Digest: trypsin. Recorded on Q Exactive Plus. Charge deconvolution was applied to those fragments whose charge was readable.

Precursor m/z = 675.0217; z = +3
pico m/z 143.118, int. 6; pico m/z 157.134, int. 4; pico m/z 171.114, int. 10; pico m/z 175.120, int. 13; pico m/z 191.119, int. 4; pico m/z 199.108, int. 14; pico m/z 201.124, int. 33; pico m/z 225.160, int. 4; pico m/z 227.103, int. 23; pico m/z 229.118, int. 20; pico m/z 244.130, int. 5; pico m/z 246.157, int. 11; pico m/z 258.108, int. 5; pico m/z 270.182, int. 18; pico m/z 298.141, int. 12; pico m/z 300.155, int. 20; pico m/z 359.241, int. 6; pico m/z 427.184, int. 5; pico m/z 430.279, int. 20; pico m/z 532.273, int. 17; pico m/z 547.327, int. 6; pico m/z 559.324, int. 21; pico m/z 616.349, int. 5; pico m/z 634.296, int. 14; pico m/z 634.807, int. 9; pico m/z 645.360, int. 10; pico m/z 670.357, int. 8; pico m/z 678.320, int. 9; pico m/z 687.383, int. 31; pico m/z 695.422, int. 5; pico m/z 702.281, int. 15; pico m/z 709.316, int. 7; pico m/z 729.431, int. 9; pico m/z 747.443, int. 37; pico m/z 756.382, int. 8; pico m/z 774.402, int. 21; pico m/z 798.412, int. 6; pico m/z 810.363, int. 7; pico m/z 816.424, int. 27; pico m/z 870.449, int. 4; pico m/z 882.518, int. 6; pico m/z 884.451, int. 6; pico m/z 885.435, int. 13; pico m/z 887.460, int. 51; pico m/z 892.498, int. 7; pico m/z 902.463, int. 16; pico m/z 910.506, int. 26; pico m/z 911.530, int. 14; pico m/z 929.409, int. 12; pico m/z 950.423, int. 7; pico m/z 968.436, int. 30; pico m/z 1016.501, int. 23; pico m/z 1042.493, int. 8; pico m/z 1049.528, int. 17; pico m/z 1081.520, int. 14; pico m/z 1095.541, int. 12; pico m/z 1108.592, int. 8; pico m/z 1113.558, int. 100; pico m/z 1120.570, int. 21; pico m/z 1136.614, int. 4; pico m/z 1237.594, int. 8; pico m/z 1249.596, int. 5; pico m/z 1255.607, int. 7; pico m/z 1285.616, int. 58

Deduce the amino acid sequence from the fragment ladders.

The 3+ precursor ion, m/z 675.0217, has neutral mass 2022.043 Da.

With water plus a proton (19.018) as the starting point, the y ladder from the C-terminus reads:
y1 175.120: +156.102 = R
y2 246.157: +71.037 = A
y3 359.241: +113.084 = L/I
y4 430.279: +71.038 = A
y5 559.324: +129.045 = E
y6 687.383: +128.059 = Q
y7 816.424: +129.041 = E
y8 887.460: +71.036 = A
y9 1016.501: +129.041 = E
y10 1113.558: +97.057 = P
The last y ion falls 909.49 short of MH+, which corresponds to a gap, not read here

The b series goes from the N-terminus, and its starting value is a proton (1.007):
b 547.327: +546.320 = a gap, not read here
b 747.443: +200.116 = tentatively L/I + S, or T + V, order unknown
b 910.506: +163.063 = Y

Combined: [546.320 Da][200.116 Da]YPEAEQEALAR. These steps give only the mass of each gap. L = Leu or Ile.

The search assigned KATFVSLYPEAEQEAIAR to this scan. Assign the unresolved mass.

KATFV accounts for the 546.320 gap (calc. 546.317).
SL accounts for the 200.116 gap (calc. 200.116).
Total: 2022.042 Da calculated, 2022.043 Da from the precursor.

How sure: 0.99
Peak assignments: 175.120 [y1], 246.157 [y2], 359.241 [y3], 430.279 [y4], 559.324 [y5], 687.383 [y6], 816.424 [y7], 887.460 [y8], 1016.501 [y9], 1113.558 [y10], 547.327 [b5], 747.443 [b7], 910.506 [b8], 670.357 [y6-NH3], 798.412 [y7-H2O], 1095.541 [y10-H2O], 616.349 [b6-H2O], 729.431 [b7-H2O], 892.498 [b8-H2O], 882.518 [a8], 199.108 [internal PE-CO], 201.124 [internal SL], 227.103 [internal PE], 258.108 [internal EQ], 298.141 [internal PEA], 427.184 [internal PEAE]